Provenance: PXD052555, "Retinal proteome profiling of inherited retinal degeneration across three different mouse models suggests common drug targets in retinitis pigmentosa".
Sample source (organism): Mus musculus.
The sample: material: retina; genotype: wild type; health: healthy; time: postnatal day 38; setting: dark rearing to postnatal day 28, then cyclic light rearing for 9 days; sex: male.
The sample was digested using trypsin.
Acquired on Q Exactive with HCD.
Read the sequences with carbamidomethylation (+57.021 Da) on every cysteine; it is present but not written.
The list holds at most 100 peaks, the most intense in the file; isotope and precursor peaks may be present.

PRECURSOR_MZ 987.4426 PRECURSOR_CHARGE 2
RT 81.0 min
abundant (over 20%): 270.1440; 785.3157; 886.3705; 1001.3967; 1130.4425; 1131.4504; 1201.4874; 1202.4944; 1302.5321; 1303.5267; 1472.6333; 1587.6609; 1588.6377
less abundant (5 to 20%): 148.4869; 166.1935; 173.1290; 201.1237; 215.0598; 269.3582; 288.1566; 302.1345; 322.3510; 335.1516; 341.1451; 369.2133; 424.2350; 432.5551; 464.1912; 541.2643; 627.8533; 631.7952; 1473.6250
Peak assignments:
m/z 173.1290: a(2)
m/z 201.1237: b(2)
m/z 270.1440: b(3)-H2O
m/z 288.1566: b(3)
m/z 302.1345: int. SVD
m/z 335.1516: y(2)
m/z 369.2133: b(4)-H2O
m/z 464.1912: y(3)
m/z 541.2643: b(6)-H2O
m/z 785.3157: y(6)
m/z 886.3705: y(7)
m/z 1001.3967: y(8)
m/z 1130.4425: y(9)
m/z 1131.4504: y(9) M+1
m/z 1201.4874: y(10)
m/z 1202.4944: y(10) M+1
m/z 1302.5321: y(11)
m/z 1303.5267: y(11) M+1
m/z 1472.6333: y(13)
m/z 1473.6250: y(13) M+1
m/z 1587.6609: y(14)
Putative peptide: SLSVDGLTAEDTGTYECR - 99%
Chemical formula: C80H128N22O34S
Calculated mass: 1972.8684 Da
Precursor mass error: +1.1 ppm
Share of listed intensity explained: 81%
Protein: Basigin (Bsg, P18572)
Location: 92-109
Protein's organism: Mus musculus
Neutral mass: 1972.871 Da
Specificity: one end was not made by the enzyme